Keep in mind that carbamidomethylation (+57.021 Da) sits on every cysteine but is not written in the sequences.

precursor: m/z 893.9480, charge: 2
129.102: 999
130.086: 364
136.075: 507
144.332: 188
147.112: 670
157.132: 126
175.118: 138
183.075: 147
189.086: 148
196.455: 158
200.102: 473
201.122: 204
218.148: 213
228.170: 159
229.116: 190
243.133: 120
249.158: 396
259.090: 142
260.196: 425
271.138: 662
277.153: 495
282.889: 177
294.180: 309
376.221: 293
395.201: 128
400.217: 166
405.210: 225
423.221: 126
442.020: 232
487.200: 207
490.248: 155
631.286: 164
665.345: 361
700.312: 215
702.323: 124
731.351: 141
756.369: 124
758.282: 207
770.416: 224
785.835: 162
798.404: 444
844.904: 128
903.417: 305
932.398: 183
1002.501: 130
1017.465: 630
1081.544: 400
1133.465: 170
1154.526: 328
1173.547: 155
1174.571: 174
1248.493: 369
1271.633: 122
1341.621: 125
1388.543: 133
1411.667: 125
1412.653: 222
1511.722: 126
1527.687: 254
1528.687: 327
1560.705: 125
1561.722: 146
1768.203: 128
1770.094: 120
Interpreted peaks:
| m/z | ion |
|---|---|
| 147.112 | y1 |
| 260.196 | y2 |
| 490.248 | y4 |
| 1017.465 | y9 |
| 1154.526 | y10 |
| 1411.667 | y13 |
| 277.153 | b2 |
| 376.221 | b3 |
| 770.416 | b7 |
| 1412.653 | b13 |
| 1527.687 | b14 |
| 129.102 | y1-H2O |
| 130.086 | y1-NH3 |
| 249.158 | a2 |
| 395.201 | ASVH internal |
| 136.075 | imm(Y) |
| 1528.687 | b14 13C |
Suggested sequence: IYVASVHPDLSDDDIK
Conf.: 0.99
PTMs: none
Chemical formula: C79H123N19O28
Theoretical neutral mass: 1785.8785 Da
Explained intensity: 41%
Observed mass: 1785.881 Da

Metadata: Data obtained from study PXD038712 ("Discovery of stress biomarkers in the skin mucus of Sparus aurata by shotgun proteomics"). Organism: Sparus aurata. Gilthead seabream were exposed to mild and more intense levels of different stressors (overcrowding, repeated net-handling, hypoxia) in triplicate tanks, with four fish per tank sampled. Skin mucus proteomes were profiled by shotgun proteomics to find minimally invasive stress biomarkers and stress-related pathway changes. Enzyme used for proteolysis: trypsin. Which instrument? Q Exactive.